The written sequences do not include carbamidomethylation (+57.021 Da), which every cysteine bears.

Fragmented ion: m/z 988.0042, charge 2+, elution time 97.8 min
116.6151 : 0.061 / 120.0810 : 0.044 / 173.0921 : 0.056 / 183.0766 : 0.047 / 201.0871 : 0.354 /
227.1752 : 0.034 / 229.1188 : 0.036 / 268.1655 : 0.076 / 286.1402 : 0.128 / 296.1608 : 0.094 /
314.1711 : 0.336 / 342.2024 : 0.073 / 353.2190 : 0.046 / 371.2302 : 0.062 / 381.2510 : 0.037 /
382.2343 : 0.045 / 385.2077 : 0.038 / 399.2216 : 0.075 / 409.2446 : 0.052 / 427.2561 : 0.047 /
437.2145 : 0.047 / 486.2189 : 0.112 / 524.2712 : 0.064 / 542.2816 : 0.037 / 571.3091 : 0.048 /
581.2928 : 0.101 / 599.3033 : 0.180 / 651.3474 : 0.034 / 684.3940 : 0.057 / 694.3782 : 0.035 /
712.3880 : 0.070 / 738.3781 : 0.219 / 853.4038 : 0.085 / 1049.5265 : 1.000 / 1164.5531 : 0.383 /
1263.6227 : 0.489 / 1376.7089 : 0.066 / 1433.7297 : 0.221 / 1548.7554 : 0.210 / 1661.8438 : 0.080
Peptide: EAILDGIVDPVDSTLRDF - near certain, 99%
Modifications: none | Chemical formula: C87H139N21O31 | Calculated monoisotopic mass: 1973.9946 Da | Precursor error: -0.4 ppm | Matched intensity: 92% | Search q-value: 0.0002 | Source protein: DNA-dependent protein kinase catalytic subunit (PRKDC, P78527) | Location: 1011-1028 | Protein's organism: Homo sapiens | Neutral mass: 1973.994 Da | Order not shown by the fragments: E1-A2, P10-V11, T14-L15, R16-F18
Peaks accounted for:
- 120.08: imm. F
- 173.09: a2
- 183.08: b2-18
- 201.09: b2
- 227.18: internal-IL
- 229.12: internal-LD
- 286.14: internal-LDG
- 296.16: b3-18
- 314.17: b3
- 342.20: internal-ILD
- 385.21: internal-DGIV
- 399.22: internal-ILDG
- 409.24: b4-18
- 427.26: b4
- 437.21: y3
- 524.27: b5-18
- 542.28: b5
- 571.31: a6
- 581.29: b6-18
- 599.30: b6
- 651.35: y5
- 684.39: a7
- 694.38: b7-18
- 712.39: b7
- 738.38: y6
- 853.40: y7
- 1049.53: y9
- 1164.55: y10
- 1263.62: y11
- 1376.71: y12
- 1433.73: y13
- 1548.76: y14
- 1661.84: y15

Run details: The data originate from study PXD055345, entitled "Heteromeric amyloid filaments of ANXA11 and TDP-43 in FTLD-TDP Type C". Origin (species): Homo sapiens. Experimental condition: material: prefrontal cortex, sarkosyl-insoluble filament extract; clinical group: FTLD-TDP type C; extract: sarkosyl-insoluble, chymotrypsin digest; fraction: 3. The enzyme used for digestion was chymotrypsin. MS2 spectra: HCD, acquired on Q Exactive Plus.